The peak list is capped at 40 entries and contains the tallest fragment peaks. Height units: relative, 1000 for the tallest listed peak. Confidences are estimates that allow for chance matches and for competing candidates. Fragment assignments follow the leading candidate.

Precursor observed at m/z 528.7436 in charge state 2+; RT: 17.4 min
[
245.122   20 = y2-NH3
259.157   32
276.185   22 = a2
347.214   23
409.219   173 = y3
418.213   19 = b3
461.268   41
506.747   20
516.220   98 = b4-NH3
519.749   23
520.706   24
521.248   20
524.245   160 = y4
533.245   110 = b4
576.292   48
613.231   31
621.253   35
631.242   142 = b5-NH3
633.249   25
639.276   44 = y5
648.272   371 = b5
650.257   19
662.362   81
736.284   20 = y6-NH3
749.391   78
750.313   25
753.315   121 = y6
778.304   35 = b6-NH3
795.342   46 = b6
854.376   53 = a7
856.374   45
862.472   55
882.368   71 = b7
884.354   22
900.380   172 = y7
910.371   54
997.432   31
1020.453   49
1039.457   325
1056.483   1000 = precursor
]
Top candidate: RFNDDFSR
Estimated confidence: confident, 99%
Calculated mass: 1055.4785 Da
Bond coverage: 7 of 7
From protein: Beta-galactosidase (lacZ, P00722)
Position in protein: 231-238
Taxon: Escherichia coli
Specificity: one end was not made by the enzyme
Order taken from the database: none

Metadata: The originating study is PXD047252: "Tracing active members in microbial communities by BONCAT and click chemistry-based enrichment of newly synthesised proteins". Species listed for the study: Saccharomyces cerevisiae and Escherichia coli str. K-12 substr. W3110. Conditions of this sample: extract: newly synthesised protein eluate (amino acid-blocked streptavidin beads). The sample was digested using trypsin. Mass spectrometer: Bruker Daltonics timsTOF series.